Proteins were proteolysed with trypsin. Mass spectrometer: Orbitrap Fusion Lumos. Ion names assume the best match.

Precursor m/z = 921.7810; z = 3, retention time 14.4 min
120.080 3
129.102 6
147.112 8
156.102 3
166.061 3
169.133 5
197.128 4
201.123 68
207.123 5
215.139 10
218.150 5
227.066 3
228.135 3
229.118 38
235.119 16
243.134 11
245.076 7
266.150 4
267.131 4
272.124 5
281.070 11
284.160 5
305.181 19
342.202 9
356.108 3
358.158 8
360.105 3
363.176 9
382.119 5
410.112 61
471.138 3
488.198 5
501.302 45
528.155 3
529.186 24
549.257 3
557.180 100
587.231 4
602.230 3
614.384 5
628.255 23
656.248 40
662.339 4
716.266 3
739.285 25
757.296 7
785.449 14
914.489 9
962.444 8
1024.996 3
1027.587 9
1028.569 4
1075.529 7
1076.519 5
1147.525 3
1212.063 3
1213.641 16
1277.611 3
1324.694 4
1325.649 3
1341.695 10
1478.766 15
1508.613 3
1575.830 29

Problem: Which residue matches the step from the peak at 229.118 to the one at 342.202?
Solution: The peaks are 113.084 apart, matching leucine or isoleucine (L/I) with residue mass 113.084.

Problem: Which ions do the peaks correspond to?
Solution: 129.10 [y1-H2O], 147.11 [y1], 201.12 [a2], 218.15 [y2], 228.14 [int(GVA)], 229.12 [b2], 266.15 [int(PVS-H2O)], 272.12 [int(DGV)], 284.16 [int(PVS)], 305.18 [y3], 342.20 [b3], 358.16 [int(IED)], 360.11 [int(DED)], 363.18 [int(PHQ)], 501.30 [y5], 549.26 [int(PHQW)], 614.38 [y6], 662.34 [int(PHQWL)], 785.45 [y8], 914.49 [y9], 1025.00 [y19++], 1027.59 [y10], 1213.64 [y11], 1324.69 [y12-NH3], 1341.70 [y12], 1478.77 [y13], 1575.83 [y14]

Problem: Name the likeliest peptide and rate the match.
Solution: DIIEDEDGVAMPHQWLEGNLPVSAK
Match confidence: very strong, 99%

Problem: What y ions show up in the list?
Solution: y1, y2, y3, y5, y6, y8, y9, y10, y11, y12, y13, y14 and y19.